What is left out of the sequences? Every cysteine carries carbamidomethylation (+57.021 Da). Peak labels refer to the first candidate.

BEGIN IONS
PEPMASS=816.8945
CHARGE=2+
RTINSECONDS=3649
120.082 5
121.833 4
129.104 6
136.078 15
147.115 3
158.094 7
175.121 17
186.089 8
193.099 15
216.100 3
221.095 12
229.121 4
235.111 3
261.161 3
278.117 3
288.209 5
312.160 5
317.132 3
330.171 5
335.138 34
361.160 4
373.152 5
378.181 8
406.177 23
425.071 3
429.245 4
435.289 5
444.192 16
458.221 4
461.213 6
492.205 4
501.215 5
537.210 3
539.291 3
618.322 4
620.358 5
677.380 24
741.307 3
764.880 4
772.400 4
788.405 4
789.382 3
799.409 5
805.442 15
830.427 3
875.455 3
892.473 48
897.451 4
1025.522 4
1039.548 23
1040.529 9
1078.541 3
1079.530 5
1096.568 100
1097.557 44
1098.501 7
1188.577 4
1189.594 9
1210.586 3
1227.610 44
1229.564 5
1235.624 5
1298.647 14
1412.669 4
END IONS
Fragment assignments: {"175.121": "y1 +R", "288.209": "y2 +L", "620.358": "y5 +GQF", "677.380": "y6 +G", "805.442": "y7 +Q", "892.473": "y8 +S", "1039.548": "y9 +F", "1096.568": "y10 +G", "1227.610": "y11 +M", "1298.647": "y12 +A", "221.095": "b2 +GY", "335.138": "b3 +N", "406.177": "b4 +A", "741.307": "b7 +MGF", "158.094": "y1-NH3", "875.455": "y8-NH3", "1079.530": "y10-NH3", "1210.586": "y11-NH3", "317.132": "b3-H2O", "193.099": "a2", "378.181": "a4", "186.089": "int NA", "216.100": "int SQ", "235.111": "int FS", "261.161": "int FL", "278.117": "int YN", "120.082": "Imm-F", "136.078": "Imm-Y"}
Suggested sequence: GYNAMGFSQGGQFLR (confidence 99%)
Modified residues: none; Formula: C72H105N21O21S; Precursor mass error: +14.1 ppm; Share of listed intensity explained: 68%; Bonds covered: 11 of 14; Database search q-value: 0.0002; Protein: Palmitoyl-protein thioesterase 1 (PPT1, P50897); Residues: 108-122; Precursor neutral mass: 1631.774 Da

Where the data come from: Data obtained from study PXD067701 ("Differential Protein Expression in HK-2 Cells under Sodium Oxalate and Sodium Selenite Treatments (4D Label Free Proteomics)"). Source organism: Homo sapiens. Protein digestion was performed with trypsin. Fragment spectra were generated by HCD and measured on Q Exactive.